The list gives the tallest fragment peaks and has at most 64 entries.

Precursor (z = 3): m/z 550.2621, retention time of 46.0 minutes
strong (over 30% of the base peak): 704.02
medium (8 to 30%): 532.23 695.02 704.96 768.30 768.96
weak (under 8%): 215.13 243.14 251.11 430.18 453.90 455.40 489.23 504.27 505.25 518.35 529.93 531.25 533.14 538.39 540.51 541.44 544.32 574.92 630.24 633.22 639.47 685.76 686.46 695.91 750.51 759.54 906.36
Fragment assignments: 633.22: y5; 574.92: y10++; 639.47: y11++; 704.02: y12++; 768.30: y13++; 243.14: b2; 251.11: b4++; 695.02: y12-H2O++; 759.54: y13-H2O++; 215.13: a2
Ranked matches:
1) IEEELETTAEYHGK | 99%
Calculated mass: 1647.7628 Da; Precursor error: +1.0 ppm; Matched intensity: 70%; Bond coverage: 5 of 13; From protein: Enolase (eno, O51312); Precursor neutral mass: 1647.764 Da

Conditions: The sample was taken from Borreliella burgdorferi. Sample details: run type: fraction series; strain: B31-5A4; material: cell lysate; medium: BSK-II medium; extract: glycerol gradient 10-40% fraction; fraction: fraction 5. Protease for the digest: trypsin. The spectra come from LTQ Orbitrap Velos, and fragmentation was by CID. The fragment scans are low resolution (about ±0.5 m/z).